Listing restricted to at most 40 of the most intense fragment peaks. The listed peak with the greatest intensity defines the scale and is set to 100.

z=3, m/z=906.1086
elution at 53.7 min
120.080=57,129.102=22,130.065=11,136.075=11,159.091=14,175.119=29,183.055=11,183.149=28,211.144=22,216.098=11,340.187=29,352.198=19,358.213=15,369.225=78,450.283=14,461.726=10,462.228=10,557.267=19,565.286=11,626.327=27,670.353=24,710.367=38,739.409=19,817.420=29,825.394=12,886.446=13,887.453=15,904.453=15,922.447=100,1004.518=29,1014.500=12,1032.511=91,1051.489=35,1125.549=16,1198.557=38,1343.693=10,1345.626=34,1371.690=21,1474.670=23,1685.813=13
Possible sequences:
1) GDRLDLFSQPLEFFEPDMEKFR (very high)
Modified residues: none; Molecular formula: C124H182N30O37S; Error: +1.4 ppm; Taxon: Prevotella intermedia; Observed mass: 2715.304 Da; Stretches of unproven order: G1-D5, M18-E19, K20-F21
Identified fragments:
| m/z | ion |
|---|---|
| 922.447 | y7 |
| 1032.511 | b9 |
| 120.080 | imm(F) |
| 710.367 | y5 |
| 1198.557 | y9 |
| 1051.489 | y8 |
| 1345.626 | y10 |
| 817.420 | b7 |
| 1004.518 | a9 |
| 340.187 | PLE internal |
| 175.119 | y1 |
| 183.149 | PL-CO internal |
| 670.353 | b6 |
| 1474.670 | y11 |
| 211.144 | PL internal |
| 1371.690 | b12 |
| 557.267 | b5 |
| 904.453 | b8 |
| 450.283 | y3 |
| 886.446 | b8-H2O |
| 1014.500 | b9-H2O |
| 825.394 | y6 |
| 565.286 | b10++ |
| 216.098 | SQ internal |
| 1343.693 | a12 |
| 462.228 | y7++ M+1 |
| 461.726 | y7++ |

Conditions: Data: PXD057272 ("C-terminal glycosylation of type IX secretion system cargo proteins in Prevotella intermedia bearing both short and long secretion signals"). The biological material was derived from Prevotella intermedia ATCC 25611 = DSM 20706. Recorded for this sample: strain: ATCC 25611; medium: brain-heart infusion and tryptic soy broth with hemin, vitamin K and cysteine; time: 24 h growth. Digest: trypsin. The mass spectrometer used for acquisition was Orbitrap Fusion Lumos.